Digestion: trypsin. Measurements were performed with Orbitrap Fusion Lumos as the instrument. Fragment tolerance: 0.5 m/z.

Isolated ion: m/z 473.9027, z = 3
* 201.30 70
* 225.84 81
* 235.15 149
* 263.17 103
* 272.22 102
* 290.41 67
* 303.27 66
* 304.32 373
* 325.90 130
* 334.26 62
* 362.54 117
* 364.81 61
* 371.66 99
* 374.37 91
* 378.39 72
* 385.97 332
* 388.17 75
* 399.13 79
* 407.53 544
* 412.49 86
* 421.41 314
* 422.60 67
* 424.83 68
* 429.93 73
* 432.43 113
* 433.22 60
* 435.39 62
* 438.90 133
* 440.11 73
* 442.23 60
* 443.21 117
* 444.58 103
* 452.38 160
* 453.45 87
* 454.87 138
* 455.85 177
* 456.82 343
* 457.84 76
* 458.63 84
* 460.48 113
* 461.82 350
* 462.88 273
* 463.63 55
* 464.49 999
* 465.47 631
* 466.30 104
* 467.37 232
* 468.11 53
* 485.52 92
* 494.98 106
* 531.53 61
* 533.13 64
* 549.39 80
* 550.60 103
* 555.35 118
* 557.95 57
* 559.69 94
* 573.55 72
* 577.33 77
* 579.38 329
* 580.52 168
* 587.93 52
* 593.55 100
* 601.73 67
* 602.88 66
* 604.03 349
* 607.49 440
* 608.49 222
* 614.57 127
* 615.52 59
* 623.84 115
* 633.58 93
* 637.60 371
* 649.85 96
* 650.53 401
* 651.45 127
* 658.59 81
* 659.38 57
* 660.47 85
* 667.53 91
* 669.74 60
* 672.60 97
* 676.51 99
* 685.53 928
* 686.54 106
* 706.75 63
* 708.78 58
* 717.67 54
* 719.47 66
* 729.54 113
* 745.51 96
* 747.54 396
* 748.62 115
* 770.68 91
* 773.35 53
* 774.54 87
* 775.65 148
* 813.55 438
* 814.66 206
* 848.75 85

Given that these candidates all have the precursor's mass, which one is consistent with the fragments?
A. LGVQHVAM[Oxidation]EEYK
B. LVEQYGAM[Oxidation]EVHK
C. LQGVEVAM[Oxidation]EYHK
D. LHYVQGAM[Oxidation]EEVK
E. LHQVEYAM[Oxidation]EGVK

The answer is E, LHQVEYAM[Oxidation]EGVK.

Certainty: fairly confident, 90%
Peak identities:
407.53: y_7²⁺
607.49: b_5
813.55: y_7
650.53: y_6
304.32: b_5²⁺
637.60: b_11²⁺
385.97: b_6²⁺
579.38: y_5
421.41: b_7²⁺
608.49: b_5 M+1
814.66: y_7 M+1
580.52: y_5 M+1
325.90: y_6²⁺
651.45: y_6 M+1
432.43: y_4
460.48: b_4-H2O
494.98: b_8²⁺
559.69: b_9²⁺
303.27: y_3
587.93: b_10²⁺